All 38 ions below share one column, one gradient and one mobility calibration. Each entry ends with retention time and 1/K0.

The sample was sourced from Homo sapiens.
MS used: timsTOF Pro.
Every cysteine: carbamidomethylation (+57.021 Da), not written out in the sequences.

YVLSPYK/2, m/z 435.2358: 37.1 min, 1/K0 0.778
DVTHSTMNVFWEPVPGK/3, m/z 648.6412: 69.6 min, 1/K0 0.854
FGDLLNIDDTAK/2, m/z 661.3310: 65.2 min, 1/K0 0.947
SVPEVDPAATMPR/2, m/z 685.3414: 50.2 min, 1/K0 0.955
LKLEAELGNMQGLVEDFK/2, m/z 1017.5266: 84.7 min, 1/K0 1.199
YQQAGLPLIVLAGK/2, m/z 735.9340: 78.5 min, 1/K0 1.038
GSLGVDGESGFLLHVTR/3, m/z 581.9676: 64.8 min, 1/K0 0.895
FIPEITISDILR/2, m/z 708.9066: 95.4 min, 1/K0 1.001
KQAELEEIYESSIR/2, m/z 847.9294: 52.7 min, 1/K0 1.068
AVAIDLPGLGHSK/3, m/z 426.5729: 54.1 min, 1/K0 0.793
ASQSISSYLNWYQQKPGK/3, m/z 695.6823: 62.3 min, 1/K0 0.930
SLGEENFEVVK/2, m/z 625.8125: 49.7 min, 1/K0 0.941
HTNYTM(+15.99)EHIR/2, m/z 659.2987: 12.7 min, 1/K0 0.941
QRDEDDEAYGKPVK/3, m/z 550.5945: 16.1 min, 1/K0 0.834
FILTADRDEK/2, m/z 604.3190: 33.3 min, 1/K0 0.960
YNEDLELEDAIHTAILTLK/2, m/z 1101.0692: 99.2 min, 1/K0 1.314
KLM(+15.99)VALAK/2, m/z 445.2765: 25.0 min, 1/K0 0.814
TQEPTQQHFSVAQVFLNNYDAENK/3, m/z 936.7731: 69.9 min, 1/K0 1.003
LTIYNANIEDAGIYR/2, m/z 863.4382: 67.2 min, 1/K0 1.088
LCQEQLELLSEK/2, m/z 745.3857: 55.8 min, 1/K0 1.022
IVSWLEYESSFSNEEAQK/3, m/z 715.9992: 75.7 min, 1/K0 0.958
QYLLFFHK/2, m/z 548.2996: 58.4 min, 1/K0 0.900
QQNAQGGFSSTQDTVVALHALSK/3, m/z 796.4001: 58.0 min, 1/K0 1.041
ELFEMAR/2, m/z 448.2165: 46.7 min, 1/K0 0.818
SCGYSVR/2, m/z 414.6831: 14.7 min, 1/K0 0.777
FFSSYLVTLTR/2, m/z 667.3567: 77.8 min, 1/K0 0.959
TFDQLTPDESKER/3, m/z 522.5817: 34.1 min, 1/K0 0.813
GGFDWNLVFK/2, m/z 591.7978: 84.3 min, 1/K0 0.893
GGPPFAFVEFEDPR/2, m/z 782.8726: 80.8 min, 1/K0 1.035
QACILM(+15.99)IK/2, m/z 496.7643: 43.4 min, 1/K0 0.857
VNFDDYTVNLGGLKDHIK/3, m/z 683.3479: 65.2 min, 1/K0 0.926
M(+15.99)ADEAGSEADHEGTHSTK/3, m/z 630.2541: 3.9 min, 1/K0 0.873
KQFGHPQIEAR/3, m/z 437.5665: 19.2 min, 1/K0 0.818
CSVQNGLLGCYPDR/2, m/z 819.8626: 51.3 min, 1/K0 1.043
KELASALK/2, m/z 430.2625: 15.4 min, 1/K0 0.792
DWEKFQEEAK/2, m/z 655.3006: 14.7 min, 1/K0 0.980
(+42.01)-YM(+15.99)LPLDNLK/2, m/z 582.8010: 37.0 min, 1/K0 0.931
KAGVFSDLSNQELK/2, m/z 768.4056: 45.4 min, 1/K0 1.040